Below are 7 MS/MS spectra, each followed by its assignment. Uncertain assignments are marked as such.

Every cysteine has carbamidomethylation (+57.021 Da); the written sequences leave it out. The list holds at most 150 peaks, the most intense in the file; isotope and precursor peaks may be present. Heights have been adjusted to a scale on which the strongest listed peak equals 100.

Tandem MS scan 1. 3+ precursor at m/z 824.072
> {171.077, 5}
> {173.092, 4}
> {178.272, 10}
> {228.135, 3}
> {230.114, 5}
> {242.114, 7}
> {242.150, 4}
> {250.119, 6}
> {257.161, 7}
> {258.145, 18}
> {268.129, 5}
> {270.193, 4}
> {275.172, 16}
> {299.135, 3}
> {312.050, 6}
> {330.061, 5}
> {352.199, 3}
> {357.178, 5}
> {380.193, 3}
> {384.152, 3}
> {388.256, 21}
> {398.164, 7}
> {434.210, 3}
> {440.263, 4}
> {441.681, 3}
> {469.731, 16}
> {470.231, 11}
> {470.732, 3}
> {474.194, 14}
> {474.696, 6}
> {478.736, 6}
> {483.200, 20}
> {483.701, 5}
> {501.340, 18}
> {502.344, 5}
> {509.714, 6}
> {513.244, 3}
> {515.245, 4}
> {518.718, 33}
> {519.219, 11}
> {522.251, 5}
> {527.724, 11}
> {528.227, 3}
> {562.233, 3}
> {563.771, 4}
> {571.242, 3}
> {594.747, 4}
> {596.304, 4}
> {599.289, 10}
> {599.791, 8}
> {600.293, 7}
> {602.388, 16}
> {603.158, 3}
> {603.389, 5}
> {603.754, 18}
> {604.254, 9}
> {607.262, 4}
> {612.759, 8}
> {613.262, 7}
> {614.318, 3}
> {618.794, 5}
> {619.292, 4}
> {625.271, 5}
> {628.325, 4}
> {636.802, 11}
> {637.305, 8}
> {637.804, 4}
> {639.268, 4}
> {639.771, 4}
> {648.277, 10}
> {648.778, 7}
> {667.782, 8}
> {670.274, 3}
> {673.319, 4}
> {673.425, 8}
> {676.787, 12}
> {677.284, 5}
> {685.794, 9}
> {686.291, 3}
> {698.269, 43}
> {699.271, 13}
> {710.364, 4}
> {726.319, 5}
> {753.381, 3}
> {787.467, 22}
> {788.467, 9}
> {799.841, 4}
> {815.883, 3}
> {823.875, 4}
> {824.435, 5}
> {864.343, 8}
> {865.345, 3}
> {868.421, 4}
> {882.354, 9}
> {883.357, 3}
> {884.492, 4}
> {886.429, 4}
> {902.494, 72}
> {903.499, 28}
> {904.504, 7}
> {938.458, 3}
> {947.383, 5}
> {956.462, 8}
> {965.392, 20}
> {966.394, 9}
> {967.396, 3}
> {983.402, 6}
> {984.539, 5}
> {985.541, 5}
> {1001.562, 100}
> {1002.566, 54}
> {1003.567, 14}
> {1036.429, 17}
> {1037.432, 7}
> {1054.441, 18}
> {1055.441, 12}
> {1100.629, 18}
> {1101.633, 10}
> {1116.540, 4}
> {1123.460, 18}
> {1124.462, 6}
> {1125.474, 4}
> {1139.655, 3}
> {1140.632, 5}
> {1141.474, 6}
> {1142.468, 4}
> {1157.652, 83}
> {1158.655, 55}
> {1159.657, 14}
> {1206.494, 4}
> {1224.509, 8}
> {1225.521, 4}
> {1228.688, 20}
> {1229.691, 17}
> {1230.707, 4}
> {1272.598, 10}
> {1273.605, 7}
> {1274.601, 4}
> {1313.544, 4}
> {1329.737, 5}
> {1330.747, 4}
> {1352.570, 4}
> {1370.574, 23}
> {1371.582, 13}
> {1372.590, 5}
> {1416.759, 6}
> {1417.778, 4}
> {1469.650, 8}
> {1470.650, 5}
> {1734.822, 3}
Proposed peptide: RIS[+79.9663]TCPSTASTAGVVDNATLIQK
Confidence: 75%
Other candidates: RIST[+79.9663]CPSTASTAGVVDNATLIQK, probability 25%
The site of the modification is ambiguous.
Annotated peaks for the first candidate: 173.092 internal TA, 228.135 internal AGV, 230.114 internal TAG, 242.150 internal IQ, 257.161 y2-H2O, 258.145 y2-NH3, 270.193 b2, 275.172 y2, 357.178 internal PSTA, 388.256 y3, 398.164 b6++, 440.263 b4-H3PO4, 441.681 b7++, 478.736 b9-H3PO4++, 483.200 b8-H2O++, 483.701 b8-H2O++ 13C, 501.340 y4, 502.344 y4 13C, 518.718 b9-H2O++, 519.219 b9-H2O++ 13C, 522.251 b10-H3PO4++, 527.724 b9++, 528.227 b9++ 13C, 562.233 b10-H2O++, 571.242 b10++, 602.388 y5, 603.389 y5 13C, 612.759 b11-H2O++, 613.262 b11-H2O++ 13C, 636.802 b13-H3PO4++, 637.305 b13-H3PO4++ 13C, 637.804 b13-H3PO4++ 13C2, 648.277 b12-H2O++, 648.778 b12-H2O++ 13C, 670.274 a5, 673.425 y6, 676.787 b13-H2O++, 677.284 b13-H2O++ 13C, 685.794 b13++, 686.291 b13++ 13C, 698.269 b5, 699.271 b5 13C, 726.319 b14-H2O++, 787.467 y7, 788.467 y7 13C, 864.343 b7-H2O, 865.345 b7-H2O 13C, 882.354 b7, 883.357 b7 13C, 884.492 y8-H2O, 902.494 y8, 903.499 y8 13C, 904.504 y8 13C2, 956.462 b9-H3PO4, 965.392 b8-H2O, 966.394 b8-H2O 13C, 967.396 b8-H2O 13C2, 983.402 b8, 984.539 y9-NH3, 985.541 y9-NH3 13C, 1001.562 y9, 1002.566 y9 13C, 1003.567 y9 13C2, 1036.429 b9-H2O, 1037.432 b9-H2O 13C, 1054.441 b9, 1055.441 b9 13C, 1100.629 y10, 1101.633 y10 13C, 1123.460 b10-H2O, 1124.462 b10-H2O 13C, 1125.474 b10-H2O 13C2, 1140.632 y11-NH3, 1141.474 b10, 1142.468 b10 13C, 1157.652 y11, 1158.655 y11 13C, 1159.657 y11 13C2, 1224.509 b11-H2O, 1225.521 b11-H2O 13C, 1228.688 y12, 1229.691 y12 13C, 1230.707 y12 13C2, 1272.598 b13-H3PO4, 1273.605 b13-H3PO4 13C, 1274.601 b13-H3PO4 13C2, 1329.737 y13, 1330.747 y13 13C, 1352.570 b13-H2O, 1370.574 b13, 1371.582 b13 13C, 1372.590 b13 13C2, 1416.759 y14, 1417.778 y14 13C, 1469.650 b14, 1470.650 b14 13C

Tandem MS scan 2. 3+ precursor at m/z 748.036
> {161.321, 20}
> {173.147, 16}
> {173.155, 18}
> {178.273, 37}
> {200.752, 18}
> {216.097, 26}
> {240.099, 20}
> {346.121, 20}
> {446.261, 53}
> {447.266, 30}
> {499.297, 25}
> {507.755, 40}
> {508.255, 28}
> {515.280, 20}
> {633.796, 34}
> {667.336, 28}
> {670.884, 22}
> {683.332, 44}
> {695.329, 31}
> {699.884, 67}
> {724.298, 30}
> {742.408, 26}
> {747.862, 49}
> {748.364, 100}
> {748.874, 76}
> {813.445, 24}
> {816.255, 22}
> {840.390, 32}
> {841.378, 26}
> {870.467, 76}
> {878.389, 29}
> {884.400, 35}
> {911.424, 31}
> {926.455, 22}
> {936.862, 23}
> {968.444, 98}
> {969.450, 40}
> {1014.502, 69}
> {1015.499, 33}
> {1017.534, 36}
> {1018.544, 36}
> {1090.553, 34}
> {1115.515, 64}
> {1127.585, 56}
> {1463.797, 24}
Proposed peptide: unknown

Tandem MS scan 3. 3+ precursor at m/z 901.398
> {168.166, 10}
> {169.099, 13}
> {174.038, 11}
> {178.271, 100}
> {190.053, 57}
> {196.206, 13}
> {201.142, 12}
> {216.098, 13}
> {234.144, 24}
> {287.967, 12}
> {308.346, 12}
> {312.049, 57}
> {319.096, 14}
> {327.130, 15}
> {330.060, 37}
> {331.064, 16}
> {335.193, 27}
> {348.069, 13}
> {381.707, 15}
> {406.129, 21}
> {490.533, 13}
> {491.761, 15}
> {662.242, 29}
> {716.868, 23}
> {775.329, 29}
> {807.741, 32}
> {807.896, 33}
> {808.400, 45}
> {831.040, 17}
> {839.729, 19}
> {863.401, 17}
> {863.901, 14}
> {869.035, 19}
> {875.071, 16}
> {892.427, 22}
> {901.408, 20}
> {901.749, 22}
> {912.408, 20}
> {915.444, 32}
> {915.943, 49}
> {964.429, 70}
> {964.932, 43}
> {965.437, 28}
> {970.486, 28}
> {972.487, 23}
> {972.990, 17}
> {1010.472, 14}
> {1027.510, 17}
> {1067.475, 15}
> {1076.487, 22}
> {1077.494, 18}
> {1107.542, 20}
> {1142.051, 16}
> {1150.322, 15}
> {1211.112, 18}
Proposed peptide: no peptide assigned

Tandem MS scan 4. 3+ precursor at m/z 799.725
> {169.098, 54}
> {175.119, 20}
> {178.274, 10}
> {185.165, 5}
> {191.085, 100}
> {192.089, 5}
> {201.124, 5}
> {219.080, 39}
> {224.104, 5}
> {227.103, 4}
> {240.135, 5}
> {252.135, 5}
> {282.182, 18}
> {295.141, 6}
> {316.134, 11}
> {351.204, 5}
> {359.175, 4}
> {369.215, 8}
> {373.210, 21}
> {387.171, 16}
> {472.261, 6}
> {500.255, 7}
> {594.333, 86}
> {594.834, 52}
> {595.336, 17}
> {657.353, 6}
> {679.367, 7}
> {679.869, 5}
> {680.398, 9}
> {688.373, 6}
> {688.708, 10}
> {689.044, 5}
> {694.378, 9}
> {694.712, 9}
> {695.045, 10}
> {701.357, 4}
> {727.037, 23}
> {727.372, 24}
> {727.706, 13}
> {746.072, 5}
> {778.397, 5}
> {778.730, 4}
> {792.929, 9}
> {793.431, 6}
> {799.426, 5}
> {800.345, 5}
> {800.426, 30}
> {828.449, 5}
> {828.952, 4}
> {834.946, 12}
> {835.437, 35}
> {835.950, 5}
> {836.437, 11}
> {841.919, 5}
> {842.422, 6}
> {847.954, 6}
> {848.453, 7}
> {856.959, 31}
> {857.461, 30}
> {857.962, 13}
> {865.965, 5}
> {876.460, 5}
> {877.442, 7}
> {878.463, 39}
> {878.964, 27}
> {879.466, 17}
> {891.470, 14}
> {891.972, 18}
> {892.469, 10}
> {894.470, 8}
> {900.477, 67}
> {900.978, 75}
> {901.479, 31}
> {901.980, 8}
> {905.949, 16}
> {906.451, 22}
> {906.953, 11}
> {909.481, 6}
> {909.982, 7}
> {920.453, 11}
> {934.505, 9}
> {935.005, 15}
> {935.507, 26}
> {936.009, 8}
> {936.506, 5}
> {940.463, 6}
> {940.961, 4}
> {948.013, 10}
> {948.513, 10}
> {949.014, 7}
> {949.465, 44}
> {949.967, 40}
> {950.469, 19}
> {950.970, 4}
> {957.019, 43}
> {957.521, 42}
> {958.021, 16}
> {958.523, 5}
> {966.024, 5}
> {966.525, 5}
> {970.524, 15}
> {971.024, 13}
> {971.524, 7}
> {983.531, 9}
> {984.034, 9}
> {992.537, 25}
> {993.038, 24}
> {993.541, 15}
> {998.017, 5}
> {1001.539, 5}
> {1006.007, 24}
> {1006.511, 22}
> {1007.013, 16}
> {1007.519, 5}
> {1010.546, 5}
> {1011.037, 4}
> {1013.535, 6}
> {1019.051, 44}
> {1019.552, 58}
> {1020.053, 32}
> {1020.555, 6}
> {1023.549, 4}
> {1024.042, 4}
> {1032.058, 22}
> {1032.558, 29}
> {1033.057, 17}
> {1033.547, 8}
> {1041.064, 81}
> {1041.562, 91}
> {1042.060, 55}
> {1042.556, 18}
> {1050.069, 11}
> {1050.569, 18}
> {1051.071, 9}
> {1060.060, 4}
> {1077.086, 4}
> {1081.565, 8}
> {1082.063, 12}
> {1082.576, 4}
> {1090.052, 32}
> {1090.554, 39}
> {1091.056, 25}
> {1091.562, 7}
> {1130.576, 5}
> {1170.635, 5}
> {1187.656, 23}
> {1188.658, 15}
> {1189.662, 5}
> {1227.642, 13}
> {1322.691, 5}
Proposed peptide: M[+15.9949]APALSGANLTS[+79.9663]PRVPLSAYER
Confidence: 98%
Chemical formula: C100H166N29O35PS
Annotated peaks: 169.098 internal AP, 175.119 y1, 191.085 a2, 192.089 a2 13C, 201.124 internal LS, 219.080 b2, 240.135 internal APA, 252.135 b3-CH4SO, 282.182 internal PAL, 316.134 b3, 359.175 a4, 369.215 internal PALS, 387.171 b4, 472.261 a5, 500.255 b5, 594.333 y10++, 594.834 y10++ 13C, 595.336 y10++ 13C2, 679.367 y12-H3PO4++, 679.869 y12-H3PO4++ 13C, 727.037 y20+++, 727.372 y20+++ 13C, 727.706 y20+++ 13C2, 778.397 precursor-CH4SO+++, 778.730 precursor-CH4SO+++ 13C, 792.929 y14-H3PO4++, 793.431 y14-H3PO4++ 13C, 828.449 y15-H3PO4++, 828.952 y15-H3PO4++ 13C, 835.437 y7, 836.437 y7 13C, 841.919 y14++, 842.422 y14++ 13C, 856.959 y16-H3PO4++, 857.461 y16-H3PO4++ 13C, 857.962 y16-H3PO4++ 13C2, 877.442 y15++, 900.477 y17-H3PO4++, 900.978 y17-H3PO4++ 13C, 901.479 y17-H3PO4++ 13C2, 901.980 y17-H3PO4++ 13C3, 905.949 y16++, 906.451 y16++ 13C, 906.953 y16++ 13C2, 934.505 y8, 940.463 y17-H2O++, 940.961 y17-H2O++ 13C, 949.465 y17++, 949.967 y17++ 13C, 950.469 y17++ 13C2, 950.970 y17++ 13C3, 957.019 y18-H3PO4++, 957.521 y18-H3PO4++ 13C, 958.021 y18-H3PO4++ 13C2, 958.523 y18-H3PO4++ 13C3, 992.537 y19-H3PO4++, 993.038 y19-H3PO4++ 13C, 993.541 y19-H3PO4++ 13C2, 1006.007 y18++, 1006.511 y18++ 13C, 1007.013 y18++ 13C2, 1007.519 y18++ 13C3, 1041.064 y20-H3PO4++, 1041.562 y20-H3PO4++ 13C, 1042.060 y20-H3PO4++ 13C2, 1042.556 y20-H3PO4++ 13C3, 1090.052 y20++, 1090.554 y20++ 13C, 1091.056 y20++ 13C2, 1091.562 y20++ 13C3, 1170.635 y10-NH3, 1187.656 y10, 1188.658 y10 13C, 1189.662 y10 13C2

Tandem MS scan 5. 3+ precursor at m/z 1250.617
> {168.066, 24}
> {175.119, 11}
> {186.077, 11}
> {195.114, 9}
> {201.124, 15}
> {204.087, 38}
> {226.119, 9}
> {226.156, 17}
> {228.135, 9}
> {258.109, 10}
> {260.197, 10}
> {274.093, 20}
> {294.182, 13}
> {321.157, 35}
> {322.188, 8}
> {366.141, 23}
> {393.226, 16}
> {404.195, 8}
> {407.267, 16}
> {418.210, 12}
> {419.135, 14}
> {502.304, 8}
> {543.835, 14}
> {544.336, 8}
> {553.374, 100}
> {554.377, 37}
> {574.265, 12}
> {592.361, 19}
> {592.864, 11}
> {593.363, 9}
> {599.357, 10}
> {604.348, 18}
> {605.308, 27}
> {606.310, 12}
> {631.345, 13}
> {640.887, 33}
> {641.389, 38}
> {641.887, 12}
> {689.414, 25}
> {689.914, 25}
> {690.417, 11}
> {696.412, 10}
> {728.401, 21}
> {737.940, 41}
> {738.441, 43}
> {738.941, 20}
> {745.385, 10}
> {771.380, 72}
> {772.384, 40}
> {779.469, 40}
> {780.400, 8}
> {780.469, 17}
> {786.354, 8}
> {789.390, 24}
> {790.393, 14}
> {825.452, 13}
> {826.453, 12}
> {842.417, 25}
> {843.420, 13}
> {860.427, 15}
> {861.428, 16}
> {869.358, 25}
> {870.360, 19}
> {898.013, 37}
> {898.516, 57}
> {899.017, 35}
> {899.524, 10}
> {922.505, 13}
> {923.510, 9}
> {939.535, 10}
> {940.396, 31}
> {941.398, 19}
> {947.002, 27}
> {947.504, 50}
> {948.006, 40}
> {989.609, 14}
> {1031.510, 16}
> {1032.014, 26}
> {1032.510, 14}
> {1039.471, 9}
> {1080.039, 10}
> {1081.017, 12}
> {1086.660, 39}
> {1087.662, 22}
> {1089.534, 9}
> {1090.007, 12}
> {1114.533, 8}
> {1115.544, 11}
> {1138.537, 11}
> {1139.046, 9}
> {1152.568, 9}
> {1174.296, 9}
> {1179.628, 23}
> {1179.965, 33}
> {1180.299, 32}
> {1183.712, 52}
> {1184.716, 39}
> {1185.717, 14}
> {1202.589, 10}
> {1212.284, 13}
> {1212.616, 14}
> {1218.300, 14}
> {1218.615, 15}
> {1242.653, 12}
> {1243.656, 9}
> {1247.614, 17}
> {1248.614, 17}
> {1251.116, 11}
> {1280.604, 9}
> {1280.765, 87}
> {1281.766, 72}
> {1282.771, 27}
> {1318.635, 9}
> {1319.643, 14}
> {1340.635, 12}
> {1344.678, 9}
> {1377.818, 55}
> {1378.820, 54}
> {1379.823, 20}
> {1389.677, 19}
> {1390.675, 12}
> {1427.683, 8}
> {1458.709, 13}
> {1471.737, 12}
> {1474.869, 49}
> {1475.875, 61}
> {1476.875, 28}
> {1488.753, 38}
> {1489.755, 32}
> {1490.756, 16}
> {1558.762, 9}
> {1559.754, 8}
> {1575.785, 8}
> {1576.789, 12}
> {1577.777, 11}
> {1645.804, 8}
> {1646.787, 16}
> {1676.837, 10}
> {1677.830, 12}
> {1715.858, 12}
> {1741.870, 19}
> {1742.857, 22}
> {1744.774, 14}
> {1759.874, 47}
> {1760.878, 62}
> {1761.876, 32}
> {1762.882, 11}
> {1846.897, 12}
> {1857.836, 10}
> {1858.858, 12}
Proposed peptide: KPSKYPLCSADAAVSTT[+79.9663]PPGS[+79.9663]PPPPPPLPEPPVLK
Confidence: 75%
Other candidates: KPSKYPLCSADAAVST[+79.9663]TPPGS[+79.9663]PPPPPPLPEPPVLK, probability 15%; KPSKYPLCSADAAVS[+79.9663]TTPPGS[+79.9663]PPPPPPLPEPPVLK, probability 10%
The site of the modification is ambiguous.
Annotated peaks for the first candidate: 195.114 internal PP, 226.156 b2, 258.109 internal ADA, 260.197 y2, 294.182 internal PPV, 407.267 internal PPVL, 419.135 internal PPGS[+79.9663], 502.304 internal KYPL, 543.835 y10++, 544.336 y10++ 13C, 553.374 y5, 554.377 y5 13C, 592.361 y11++, 592.864 y11++ 13C, 593.363 y11++ 13C2, 599.357 internal PPPPPL, 604.348 b5, 631.345 internal PPPLPE, 640.887 y12++, 641.389 y12++ 13C, 641.887 y12++ 13C2, 689.414 y13++, 689.914 y13++ 13C, 690.417 y13++ 13C2, 737.940 y14++, 738.441 y14++ 13C, 738.941 y14++ 13C2, 779.469 y7, 780.469 y7 13C, 898.013 y18-H3PO4++, 898.516 y18-H3PO4++ 13C, 899.017 y18-H3PO4++ 13C2, 899.524 y18-H3PO4++ 13C3, 947.002 y18++, 947.504 y18++ 13C, 948.006 y18++ 13C2, 989.609 y9, 1086.660 y10, 1087.662 y10 13C, 1183.712 y11, 1184.716 y11 13C, 1185.717 y11 13C2, 1247.614 b11, 1248.614 b11 13C, 1280.765 y12, 1281.766 y12 13C, 1282.771 y12 13C2, 1377.818 y13, 1378.820 y13 13C, 1379.823 y13 13C2, 1389.677 b13, 1390.675 b13 13C, 1471.737 b14-NH3, 1474.869 y14, 1475.875 y14 13C, 1476.875 y14 13C2, 1488.753 b14, 1489.755 b14 13C, 1490.756 b14 13C2, 1558.762 b15-NH3, 1559.754 b15-NH3 13C, 1575.785 b15, 1576.789 b15 13C, 1577.777 b15 13C2, 1646.787 y31-NH3++, 1676.837 b16, 1677.830 b16 13C, 1759.874 b17-H3PO4, 1760.878 b17-H3PO4 13C, 1761.876 b17-H3PO4 13C2, 1762.882 b17-H3PO4 13C3, 1857.836 b17, 1858.858 b17 13C

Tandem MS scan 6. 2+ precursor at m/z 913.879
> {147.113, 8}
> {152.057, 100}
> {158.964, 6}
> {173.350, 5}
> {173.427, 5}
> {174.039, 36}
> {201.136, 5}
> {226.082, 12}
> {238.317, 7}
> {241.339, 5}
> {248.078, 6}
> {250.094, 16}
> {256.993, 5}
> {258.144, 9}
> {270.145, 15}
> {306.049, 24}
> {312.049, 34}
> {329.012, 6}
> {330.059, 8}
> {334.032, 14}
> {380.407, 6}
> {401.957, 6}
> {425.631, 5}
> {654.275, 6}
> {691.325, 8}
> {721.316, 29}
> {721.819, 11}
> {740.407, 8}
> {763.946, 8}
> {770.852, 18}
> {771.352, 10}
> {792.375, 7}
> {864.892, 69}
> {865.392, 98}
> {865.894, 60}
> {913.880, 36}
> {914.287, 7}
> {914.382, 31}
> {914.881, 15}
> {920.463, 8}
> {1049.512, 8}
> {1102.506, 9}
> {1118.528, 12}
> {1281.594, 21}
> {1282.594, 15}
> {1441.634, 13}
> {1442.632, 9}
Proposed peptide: STVCYS[+79.9663]EKTDSNVEK
Confidence: 99%
Chemical formula: C71H116N19O33PS
Annotated peaks: 147.113 y1, 258.144 y2-H2O, 270.145 b3-H2O, 691.325 y6, 721.316 y12-H3PO4++, 721.819 y12-H3PO4++ 13C, 770.852 y13-H3PO4++, 771.352 y13-H3PO4++ 13C, 792.375 y7, 864.892 precursor-H3PO4++, 865.392 precursor-H3PO4++ 13C, 865.894 precursor-H3PO4++ 13C2, 913.880 precursor++, 914.382 precursor++ 13C, 914.881 precursor++ 13C2, 920.463 y8, 1049.512 y9, 1118.528 y10-H3PO4, 1281.594 y11-H3PO4, 1282.594 y11-H3PO4 13C, 1441.634 y12-H3PO4, 1442.632 y12-H3PO4 13C

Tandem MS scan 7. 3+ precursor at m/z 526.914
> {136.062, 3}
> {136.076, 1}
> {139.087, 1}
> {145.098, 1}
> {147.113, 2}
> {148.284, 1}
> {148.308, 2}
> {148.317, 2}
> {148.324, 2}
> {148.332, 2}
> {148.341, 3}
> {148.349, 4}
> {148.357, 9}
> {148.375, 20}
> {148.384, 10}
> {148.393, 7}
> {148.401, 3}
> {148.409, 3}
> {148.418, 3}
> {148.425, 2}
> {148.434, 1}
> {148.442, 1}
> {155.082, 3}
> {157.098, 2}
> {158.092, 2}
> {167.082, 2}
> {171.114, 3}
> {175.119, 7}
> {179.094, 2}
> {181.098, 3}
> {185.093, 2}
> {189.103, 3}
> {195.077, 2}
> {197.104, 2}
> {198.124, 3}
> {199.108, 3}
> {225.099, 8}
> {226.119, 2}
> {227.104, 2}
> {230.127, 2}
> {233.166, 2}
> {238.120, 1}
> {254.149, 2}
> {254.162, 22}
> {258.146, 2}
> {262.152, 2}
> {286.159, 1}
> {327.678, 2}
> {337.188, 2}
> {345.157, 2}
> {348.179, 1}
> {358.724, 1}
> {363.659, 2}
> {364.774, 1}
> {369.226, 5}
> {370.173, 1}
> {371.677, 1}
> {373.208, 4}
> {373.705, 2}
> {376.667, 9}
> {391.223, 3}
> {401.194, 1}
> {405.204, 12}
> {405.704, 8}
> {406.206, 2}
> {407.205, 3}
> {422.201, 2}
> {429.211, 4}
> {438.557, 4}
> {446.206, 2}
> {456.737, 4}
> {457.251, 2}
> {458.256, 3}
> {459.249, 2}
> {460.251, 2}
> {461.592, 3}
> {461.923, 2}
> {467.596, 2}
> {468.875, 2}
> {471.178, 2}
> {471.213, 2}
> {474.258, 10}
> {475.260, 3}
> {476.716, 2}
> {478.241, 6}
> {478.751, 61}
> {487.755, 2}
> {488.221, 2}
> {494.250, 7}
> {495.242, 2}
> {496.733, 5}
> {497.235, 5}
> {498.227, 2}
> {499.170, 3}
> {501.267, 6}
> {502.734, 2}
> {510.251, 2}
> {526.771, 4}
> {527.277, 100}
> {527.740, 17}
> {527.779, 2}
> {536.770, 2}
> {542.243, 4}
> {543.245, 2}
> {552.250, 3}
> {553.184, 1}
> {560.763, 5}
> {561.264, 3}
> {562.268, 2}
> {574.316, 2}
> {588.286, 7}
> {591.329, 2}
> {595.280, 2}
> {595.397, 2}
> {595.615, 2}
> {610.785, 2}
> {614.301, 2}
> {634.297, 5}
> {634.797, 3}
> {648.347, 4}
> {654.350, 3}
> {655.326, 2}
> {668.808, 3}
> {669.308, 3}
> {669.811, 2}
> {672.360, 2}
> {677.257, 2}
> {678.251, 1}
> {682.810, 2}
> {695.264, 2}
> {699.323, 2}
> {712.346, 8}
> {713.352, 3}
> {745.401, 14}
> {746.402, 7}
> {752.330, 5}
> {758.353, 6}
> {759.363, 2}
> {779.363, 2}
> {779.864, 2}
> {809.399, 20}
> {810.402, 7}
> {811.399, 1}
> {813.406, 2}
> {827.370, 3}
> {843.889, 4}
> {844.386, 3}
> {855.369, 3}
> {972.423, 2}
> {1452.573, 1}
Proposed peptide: RPHT[+79.9663]PTPGIYM[+15.9949]GR
Confidence: 90%
Other candidates: RPHTPT[+79.9663]PGIYM[+15.9949]GR, probability 10%
The site of the modification is ambiguous.
Chemical formula: C65H104N21O21PS
Annotated peaks for the first candidate: 136.076 immonium Y, 158.092 y1-NH3, 175.119 y1, 254.162 b2, 286.159 b5-H3PO4++, 373.208 b3-H2O, 376.667 b6-H2O++, 391.223 b3, 405.204 y7++, 405.704 y7++ 13C, 406.206 y7++ 13C2, 474.258 b4-H3PO4, 475.260 b4-H3PO4 13C, 478.241 y4-CH4SO, 494.250 precursor-H3PO4+++, 510.251 b9-H2O++, 542.243 y4, 543.245 y4 13C, 591.329 y5-CH4SO, 614.301 y11-H3PO4++, 648.347 y6-CH4SO, 655.326 y5, 672.360 b6-H3PO4, 712.346 y6, 713.352 y6 13C, 745.401 y7-CH4SO, 746.402 y7-CH4SO 13C, 752.330 b6-H2O, 809.399 y7, 810.402 y7 13C, 811.399 y7 13C2

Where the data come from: Organisms in this study: Saccharomyces cerevisiae and Homo sapiens. Analysis was carried out on Orbitrap Fusion Lumos.